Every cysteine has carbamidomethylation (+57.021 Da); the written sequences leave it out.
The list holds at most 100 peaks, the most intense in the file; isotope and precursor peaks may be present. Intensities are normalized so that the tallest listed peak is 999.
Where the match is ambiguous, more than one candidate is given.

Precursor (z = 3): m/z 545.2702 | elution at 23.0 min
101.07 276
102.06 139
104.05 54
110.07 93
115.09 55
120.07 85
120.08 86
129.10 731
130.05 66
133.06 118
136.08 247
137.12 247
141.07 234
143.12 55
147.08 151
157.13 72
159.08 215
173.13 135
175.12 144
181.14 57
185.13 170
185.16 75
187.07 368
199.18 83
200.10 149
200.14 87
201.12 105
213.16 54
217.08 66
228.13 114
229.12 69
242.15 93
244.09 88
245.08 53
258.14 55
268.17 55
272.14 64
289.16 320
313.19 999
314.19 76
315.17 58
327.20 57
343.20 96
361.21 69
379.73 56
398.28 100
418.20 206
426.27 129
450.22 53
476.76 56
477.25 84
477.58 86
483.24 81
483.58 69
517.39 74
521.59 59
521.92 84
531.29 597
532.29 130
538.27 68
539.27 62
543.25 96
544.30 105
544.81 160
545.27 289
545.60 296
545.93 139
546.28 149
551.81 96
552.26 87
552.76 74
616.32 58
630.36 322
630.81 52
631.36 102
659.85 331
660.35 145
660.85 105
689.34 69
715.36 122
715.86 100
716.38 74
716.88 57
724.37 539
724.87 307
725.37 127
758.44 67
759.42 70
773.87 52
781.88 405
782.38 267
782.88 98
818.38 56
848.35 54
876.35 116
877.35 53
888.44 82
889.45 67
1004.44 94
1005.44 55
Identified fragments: 175.12 -> y1; 289.16 -> y2; 418.20 -> y3; 531.29 -> y4; 630.36 -> y5; 758.44 -> y6; 379.73 -> y6(2+); 551.81 -> y9(2+); 616.32 -> y10(2+); 659.85 -> y11(2+); 724.37 -> y12(2+); 781.88 -> y13(2+); 521.59 -> y13(3+); 187.07 -> b2; 876.35 -> b8; 1004.44 -> b9; 552.26 -> b10(2+); 272.14 -> y2-17; 715.36 -> y12-18(2+); 543.25 -> b10-18(2+); 159.08 -> a2; 848.35 -> a8; 545.27 -> parent(3+); 102.06 -> immonium E; 104.05 -> immonium M; 521.92 -> y13(3+) isotope; 532.29 -> y4 isotope; 545.60 -> parent(3+) isotope; 545.93 -> parent(3+) 2nd isotope; 552.76 -> b10(2+) isotope; 631.36 -> y5 isotope; 660.35 -> y11(2+) isotope; 660.85 -> y11(2+) 2nd isotope; 724.87 -> y12(2+) isotope; 725.37 -> y12(2+) 2nd isotope; 782.38 -> y13(2+) isotope; 782.88 -> y13(2+) 2nd isotope; 877.35 -> b8 isotope; 1005.44 -> b9 isotope
Peptide matches:
* ADESERGMKVIENR: 0.99
Mods: none
Chemical formula: C65H112N22O25S
Intensity explained: 48%
Bonds covered: 11 of 13
Observed mass: 1632.789 Da
Residues the ladder does not order: R6-M8

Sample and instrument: Sample from Homo sapiens. Sample conditions: material: cell lysate; method: SILAC, Q Exactive; silac pair: MCF-10A vs MCF-7. Precursors were fragmented using HCD.